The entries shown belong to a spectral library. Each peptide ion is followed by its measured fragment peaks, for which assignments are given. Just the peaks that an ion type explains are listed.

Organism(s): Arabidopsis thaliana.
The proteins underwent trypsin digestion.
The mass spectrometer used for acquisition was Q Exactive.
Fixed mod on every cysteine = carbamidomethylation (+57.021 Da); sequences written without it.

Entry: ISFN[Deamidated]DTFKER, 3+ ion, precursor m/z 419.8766
m/z 398.211 (I=17) [y6++] m/z 432.256 (I=9) [y3+] m/z 455.721 (I=33) [y7++] m/z 529.255 (I=26) [y8++] m/z 572.772 (I=15) [y9++] m/z 579.326 (I=13) [y4+]
m/z 680.374 (I=23) [y5+] m/z 795.401 (I=15) [y6+] m/z 892.409 (I=11) [y7-H2O+] m/z 910.429 (I=100) [y7+]
Conf.: 99%

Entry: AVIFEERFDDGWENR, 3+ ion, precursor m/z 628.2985
m/z 597.774 (I=8) [y9++] m/z 661.304 (I=14) [y5+] m/z 662.295 (I=23) [y10++] m/z 717.811 (I=8) [y11-H2O++] m/z 726.811 (I=26) [y11++] m/z 776.347 (I=11) [y6+]
m/z 791.340 (I=7) [y12-H2O++] m/z 800.348 (I=100) [y12++] m/z 847.893 (I=6) [y13-H2O++] m/z 856.888 (I=99) [y13++] m/z 891.362 (I=3) [y7+] m/z 906.413 (I=2) [y14++]
Conf.: 99%